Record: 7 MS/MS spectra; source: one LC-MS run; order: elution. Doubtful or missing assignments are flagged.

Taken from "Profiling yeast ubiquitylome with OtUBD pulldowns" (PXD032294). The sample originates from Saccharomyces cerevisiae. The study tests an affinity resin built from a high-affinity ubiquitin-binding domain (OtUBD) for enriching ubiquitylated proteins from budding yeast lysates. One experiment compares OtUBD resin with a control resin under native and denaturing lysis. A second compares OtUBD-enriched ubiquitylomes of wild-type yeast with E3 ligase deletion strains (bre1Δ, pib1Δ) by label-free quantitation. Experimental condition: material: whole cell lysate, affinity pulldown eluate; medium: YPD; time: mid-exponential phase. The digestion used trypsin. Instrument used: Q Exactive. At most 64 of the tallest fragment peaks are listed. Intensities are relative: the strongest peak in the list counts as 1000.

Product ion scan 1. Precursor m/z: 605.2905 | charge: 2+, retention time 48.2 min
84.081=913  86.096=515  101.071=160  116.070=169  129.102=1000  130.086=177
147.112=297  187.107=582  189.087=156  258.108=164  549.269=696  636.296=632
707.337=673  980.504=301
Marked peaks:
| m/z | ion |
|---|---|
| 147.112 | y_1 +K |
| 549.269 | y_5 |
| 636.296 | y_6 +S |
| 707.337 | y_7 +A |
| 189.087 | b_2 +ST |
| 129.102 | y_1-H2O |
| 130.086 | y_1-NH3 |
| 258.108 | b_3-H2O |
| 84.081 | imm. K-NH3 |
| 86.096 | imm. L/I |
Rank 1: STSNLASPMSSK
Match probability: 0.90
Molecular formula: C48H84N14O20S
Calculated monoisotopic mass: 1208.5707 Da
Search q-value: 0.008
Neutral mass: 1208.566 Da

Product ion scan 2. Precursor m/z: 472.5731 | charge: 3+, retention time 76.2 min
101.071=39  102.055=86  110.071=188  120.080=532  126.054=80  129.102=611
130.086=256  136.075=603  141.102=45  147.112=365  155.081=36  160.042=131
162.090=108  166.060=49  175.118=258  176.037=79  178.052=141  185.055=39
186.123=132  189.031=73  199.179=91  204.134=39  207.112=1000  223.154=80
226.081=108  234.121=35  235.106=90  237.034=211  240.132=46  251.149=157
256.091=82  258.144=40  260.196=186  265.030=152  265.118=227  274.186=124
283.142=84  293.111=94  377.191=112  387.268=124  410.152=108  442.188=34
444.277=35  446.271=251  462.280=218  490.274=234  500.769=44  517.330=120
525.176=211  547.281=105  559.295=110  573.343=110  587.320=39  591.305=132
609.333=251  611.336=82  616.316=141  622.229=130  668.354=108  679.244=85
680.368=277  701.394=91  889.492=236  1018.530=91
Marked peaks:
| m/z | ion |
|---|---|
| 147.112 | y_1 +K |
| 260.196 | y_2 +I |
| 517.330 | y_5 +SGL |
| 889.492 | y_8 +DEK |
| 1018.530 | y_9 +E |
| 591.305 | y_10²⁺ +Y |
| 235.106 | b_2 +SF |
| 129.102 | y_1-H2O |
| 130.086 | y_1-NH3 |
| 500.769 | y_9-H2O²⁺ |
| 207.112 | a_2 |
| 240.132 | internal SGL-H2O |
| 258.144 | internal SGL |
| 102.055 | imm. E |
| 120.080 | imm. F |
| 136.075 | imm. Y |
Rank 1: SFYEDEKSGLIK
Match probability: 0.99
Molecular formula: C64H98N14O22
Calculated monoisotopic mass: 1414.6980 Da
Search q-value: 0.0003
Neutral mass: 1414.697 Da

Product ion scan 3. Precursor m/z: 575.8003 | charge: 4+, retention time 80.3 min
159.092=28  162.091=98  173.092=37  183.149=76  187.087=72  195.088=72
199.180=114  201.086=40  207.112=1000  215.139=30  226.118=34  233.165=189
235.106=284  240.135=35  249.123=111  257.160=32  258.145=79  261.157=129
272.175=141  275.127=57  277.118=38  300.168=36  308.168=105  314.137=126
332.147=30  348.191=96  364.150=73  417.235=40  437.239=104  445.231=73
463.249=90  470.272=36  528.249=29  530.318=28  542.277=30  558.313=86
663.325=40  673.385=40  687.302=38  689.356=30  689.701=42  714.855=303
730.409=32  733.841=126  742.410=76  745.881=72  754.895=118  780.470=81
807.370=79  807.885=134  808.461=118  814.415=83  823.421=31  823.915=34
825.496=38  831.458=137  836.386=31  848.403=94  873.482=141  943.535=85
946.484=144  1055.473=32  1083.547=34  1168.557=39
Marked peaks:
| m/z | ion |
|---|---|
| 463.249 | y_4 |
| 673.385 | y_6 +PL |
| 730.409 | y_7 +G |
| 831.458 | y_8 +T |
| 946.484 | y_9 +D |
| 1083.547 | y_10 +H |
| 542.277 | y_10²⁺ |
| 754.895 | y_14²⁺ |
| 823.421 | y_15²⁺ +H |
| 689.356 | y_19³⁺ |
| 235.106 | b_2 +SF |
| 348.191 | b_3 +I |
| 445.231 | b_8²⁺ |
| 814.415 | b_15²⁺ |
| 257.160 | y_2-H2O |
| 258.145 | y_2-NH3 |
| 745.881 | y_14-H2O²⁺ |
| 207.112 | a_2 |
| 195.088 | internal GH |
| 275.127 | internal HH |
| 332.147 | internal GHH |
| 823.915 | y_15²⁺ isotope |
Rank 1: SFIIGHHPLNTHDTGPLSTQK
Match probability: 0.99
Molecular formula: C102H158N30O31
Calculated monoisotopic mass: 2299.1709 Da
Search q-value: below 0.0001
Neutral mass: 2299.172 Da

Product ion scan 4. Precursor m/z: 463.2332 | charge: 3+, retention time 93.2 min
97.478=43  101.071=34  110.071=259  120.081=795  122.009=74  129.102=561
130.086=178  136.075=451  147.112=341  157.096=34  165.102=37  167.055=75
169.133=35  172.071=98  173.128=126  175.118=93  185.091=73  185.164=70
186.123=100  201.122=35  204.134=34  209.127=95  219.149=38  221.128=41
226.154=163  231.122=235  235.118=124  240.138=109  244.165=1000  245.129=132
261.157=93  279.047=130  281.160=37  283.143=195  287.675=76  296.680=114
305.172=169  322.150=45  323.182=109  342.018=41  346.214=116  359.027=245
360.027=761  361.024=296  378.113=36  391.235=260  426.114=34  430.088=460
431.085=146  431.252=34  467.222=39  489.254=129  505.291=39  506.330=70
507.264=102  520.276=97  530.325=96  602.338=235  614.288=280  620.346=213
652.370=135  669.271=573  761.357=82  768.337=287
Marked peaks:
| m/z | ion |
|---|---|
| 147.112 | y_1 +K |
| 244.165 | y_2 +P |
| 391.235 | y_3 +F |
| 520.276 | y_4 +E |
| 669.271 | y_5 +C[+45.9877] |
| 768.337 | y_6 +V |
| 186.123 | b_2 +GK |
| 323.182 | b_3 +H |
| 507.264 | b_5 +PS |
| 620.346 | b_6 +I |
| 129.102 | y_1-H2O |
| 130.086 | y_1-NH3 |
| 226.154 | y_2-H2O |
| 305.172 | b_3-H2O |
| 489.254 | b_5-H2O |
| 245.129 | b_5-H2O²⁺ |
| 602.338 | b_6-H2O |
| 157.096 | internal PS-CO |
| 173.128 | internal SI-CO |
| 185.091 | internal PS |
| 201.122 | internal SI |
| 235.118 | internal HP |
| 279.047 | internal C[+45.9877]E |
| 322.150 | internal HPS |
| 378.113 | internal VC[+45.9877]E |
| 426.114 | internal C[+45.9877]EF |
| 110.071 | imm. H |
| 120.081 | imm. F |
Rank 1: GKHPSIVC[+45.9877]EFPK
Match probability: 0.99
Molecular formula: C62H98N16O16S2
Calculated monoisotopic mass: 1386.6788 Da
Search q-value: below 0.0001
Neutral mass: 1386.678 Da

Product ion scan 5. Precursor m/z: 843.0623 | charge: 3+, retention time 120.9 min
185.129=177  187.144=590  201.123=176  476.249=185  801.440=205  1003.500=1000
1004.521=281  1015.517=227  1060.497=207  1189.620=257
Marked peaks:
| m/z | ion |
|---|---|
| 187.144 | y_3²⁺ +LIK |
| 801.440 | y_7 |
| 1003.500 | y_9 +SD |
| 1060.497 | b_10 |
| 185.129 | internal AL |
Rank 1: GPEPSHIDQVMM[+15.9949]SVSDNDQALIK
Match probability: 0.30
Alternatives: GPEPSHIDQVM[+15.9949]MSVSDNDQALIK, probability 0.25
Neutral mass: 2526.165 Da

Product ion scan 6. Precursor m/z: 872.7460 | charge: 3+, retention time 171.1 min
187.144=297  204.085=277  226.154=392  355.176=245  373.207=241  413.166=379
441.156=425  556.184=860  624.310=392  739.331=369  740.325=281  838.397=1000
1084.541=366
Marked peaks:
| m/z | ion |
|---|---|
| 624.310 | y_5 |
| 739.331 | y_6 +D |
| 838.397 | y_7 +V |
| 1084.541 | y_9 +FV |
| 441.156 | b_4 |
| 556.184 | b_5 +D |
| 413.166 | a_4 |
Rank 1: [-17.0265]-QDDVDLAEVDHAIQFVVDNSFTR
Match probability: 0.90
Molecular formula: C114H170N30O41
Calculated monoisotopic mass: 2615.2140 Da
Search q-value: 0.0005
Neutral mass: 2615.216 Da

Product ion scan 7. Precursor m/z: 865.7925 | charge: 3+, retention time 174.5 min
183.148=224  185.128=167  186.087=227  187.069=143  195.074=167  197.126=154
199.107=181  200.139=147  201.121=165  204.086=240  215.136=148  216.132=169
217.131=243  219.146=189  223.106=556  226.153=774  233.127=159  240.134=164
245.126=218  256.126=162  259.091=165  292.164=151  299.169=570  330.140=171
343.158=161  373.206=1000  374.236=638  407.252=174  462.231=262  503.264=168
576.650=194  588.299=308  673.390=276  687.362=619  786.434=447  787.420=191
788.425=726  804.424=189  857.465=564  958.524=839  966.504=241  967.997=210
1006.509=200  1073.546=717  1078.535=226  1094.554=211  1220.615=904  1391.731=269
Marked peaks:
| m/z | ion |
|---|---|
| 374.236 | y_4 |
| 673.390 | y_6 +WI |
| 788.425 | y_7 +D |
| 958.524 | y_9 +GI |
| 1073.546 | y_10 +D |
| 1220.615 | y_11 +F |
| 185.128 | b_2 +AI |
| 299.169 | b_3 +N |
| 462.231 | b_4 +Y |
| 1006.509 | b_9 |
| 687.362 | y_13-NH3²⁺ |
| 804.424 | b_7-NH3 |
Rank 1: AINYLFVNAAQGIFDGIDWIGAVK
Match probability: 0.90
Molecular formula: C123H183N29O33
Calculated monoisotopic mass: 2594.3533 Da
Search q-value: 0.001
Neutral mass: 2594.356 Da